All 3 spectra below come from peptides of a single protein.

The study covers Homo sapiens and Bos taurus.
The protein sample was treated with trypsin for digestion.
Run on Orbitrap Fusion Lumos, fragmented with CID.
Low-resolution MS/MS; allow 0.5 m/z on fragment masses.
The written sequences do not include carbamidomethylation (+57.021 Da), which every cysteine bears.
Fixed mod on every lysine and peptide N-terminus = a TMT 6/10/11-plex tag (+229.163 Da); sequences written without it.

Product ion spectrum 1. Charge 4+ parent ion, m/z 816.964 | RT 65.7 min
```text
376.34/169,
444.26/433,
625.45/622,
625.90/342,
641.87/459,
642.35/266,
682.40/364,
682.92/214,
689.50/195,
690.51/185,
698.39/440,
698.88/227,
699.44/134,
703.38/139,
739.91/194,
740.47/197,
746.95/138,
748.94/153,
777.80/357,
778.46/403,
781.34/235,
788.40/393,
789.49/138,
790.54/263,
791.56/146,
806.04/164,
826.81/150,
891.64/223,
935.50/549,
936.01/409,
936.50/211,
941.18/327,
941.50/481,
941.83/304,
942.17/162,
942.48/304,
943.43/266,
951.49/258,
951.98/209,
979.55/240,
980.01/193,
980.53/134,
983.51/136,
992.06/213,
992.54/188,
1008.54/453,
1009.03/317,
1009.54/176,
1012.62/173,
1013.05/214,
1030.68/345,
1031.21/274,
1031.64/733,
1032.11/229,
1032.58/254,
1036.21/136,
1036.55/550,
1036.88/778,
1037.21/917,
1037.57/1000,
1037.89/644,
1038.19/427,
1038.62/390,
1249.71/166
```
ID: VDSQEHKITLYENPNFTGKK - high, 99%
Peak labels: y(1) (376.34), y(3) (790.54), y(4) (891.64), y(7) (1249.71), y(7)^2 (625.45), y(8)^2 (682.40), y(9)^2 (746.95), y(12)^2 (935.50), y(13)^2 (992.06), y(15)^3 (826.81), y(18)^3 (941.50), b(2) (444.26), b(5) (788.40), b(7)^2 (641.87), b(8)^2 (698.39), b(9)^2 (748.94), b(12)^2 (951.49), b(13)^2 (1008.54), b(5) iso1 (789.49), y(3) iso1 (791.56)

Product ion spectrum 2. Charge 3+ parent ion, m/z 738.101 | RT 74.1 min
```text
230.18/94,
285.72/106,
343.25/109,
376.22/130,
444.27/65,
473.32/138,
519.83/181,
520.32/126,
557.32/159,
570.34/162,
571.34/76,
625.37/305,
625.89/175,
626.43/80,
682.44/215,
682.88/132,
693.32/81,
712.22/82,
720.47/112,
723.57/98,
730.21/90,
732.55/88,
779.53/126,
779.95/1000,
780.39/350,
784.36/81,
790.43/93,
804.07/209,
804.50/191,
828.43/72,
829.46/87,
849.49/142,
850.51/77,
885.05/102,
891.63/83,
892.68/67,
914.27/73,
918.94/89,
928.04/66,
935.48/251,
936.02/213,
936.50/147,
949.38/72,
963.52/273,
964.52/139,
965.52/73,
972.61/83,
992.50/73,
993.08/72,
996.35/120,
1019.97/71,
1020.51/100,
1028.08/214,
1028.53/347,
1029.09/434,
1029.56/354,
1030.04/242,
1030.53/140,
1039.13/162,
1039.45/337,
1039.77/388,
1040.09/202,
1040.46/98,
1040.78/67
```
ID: ITLYENPNFTGKK - high, 99%
Peak labels: y(1) (376.22), y(3) (790.43), y(4) (891.63), y(5)^2 (519.83), y(7)^2 (625.37), y(8)^2 (682.44), y(10)^2 (828.43), y(11)^2 (885.05), y(12)^2 (935.48), b(1) (343.25), b(2) (444.27), b(3) (557.32), b(4) (720.47), b(5) (849.49), b(6) (963.52), b(10)^2 (712.22), b(12)^2 (918.94), b(6)-H2O^2 (473.32), b(5) iso1 (850.51), b(6) iso1 (964.52)

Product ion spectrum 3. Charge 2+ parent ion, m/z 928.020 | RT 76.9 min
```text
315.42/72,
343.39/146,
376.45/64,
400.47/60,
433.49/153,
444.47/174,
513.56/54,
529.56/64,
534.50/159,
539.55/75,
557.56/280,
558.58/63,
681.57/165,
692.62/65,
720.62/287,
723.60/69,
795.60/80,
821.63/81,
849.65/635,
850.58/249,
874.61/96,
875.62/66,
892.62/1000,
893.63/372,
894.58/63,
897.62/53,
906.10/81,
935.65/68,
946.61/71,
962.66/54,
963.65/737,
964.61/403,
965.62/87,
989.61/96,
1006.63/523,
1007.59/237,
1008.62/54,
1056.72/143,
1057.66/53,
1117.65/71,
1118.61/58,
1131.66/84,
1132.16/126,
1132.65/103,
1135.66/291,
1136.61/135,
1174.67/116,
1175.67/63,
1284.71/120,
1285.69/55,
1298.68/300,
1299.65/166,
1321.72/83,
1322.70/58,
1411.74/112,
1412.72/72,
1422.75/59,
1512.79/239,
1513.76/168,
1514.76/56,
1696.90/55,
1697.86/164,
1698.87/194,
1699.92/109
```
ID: ITLYENPNFTGK - high, 99%
Peak labels: y(1) (376.45), y(2) (433.49), y(3) (534.50), y(4) (681.57), y(5) (795.60), y(6) (892.62), y(7) (1006.63), y(8) (1135.66), y(9) (1298.68), y(10) (1411.74), y(11) (1512.79), b(1) (343.39), b(2) (444.47), b(3) (557.56), b(4) (720.62), b(5) (849.65), b(6) (963.65), b(8) (1174.67), b(9) (1321.72), b(10) (1422.75), y(6)-H2O (874.61), y(7)-NH3 (989.61), y(8)-H2O (1117.65), b(3)-H2O (539.55), b(6)-NH3 (946.61), a(1) (315.42), a(3) (529.56), a(4) (692.62), a(5) (821.63), a(6) (935.65), b(3) iso1 (558.58), b(5) iso1 (850.58), y(6) iso1 (893.63), b(6) iso1 (964.61), y(7) iso1 (1007.59), y(8) iso1 (1136.61), b(8) iso1 (1175.67), y(9) iso1 (1299.65), b(9) iso1 (1322.70), y(10) iso1 (1412.72), y(11) iso1 (1513.76)

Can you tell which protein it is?
Beta-crystallin B2 (CRYBB2, P02522, Bos taurus).

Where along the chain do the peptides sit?
VDSQEHKITLYENPNFTGKK (102-121), ITLYENPNFTGK (109-120), ITLYENPNFTGKK (109-121).

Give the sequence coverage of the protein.
Of the 205 residues in the protein, the peptides cover 20, or 10%.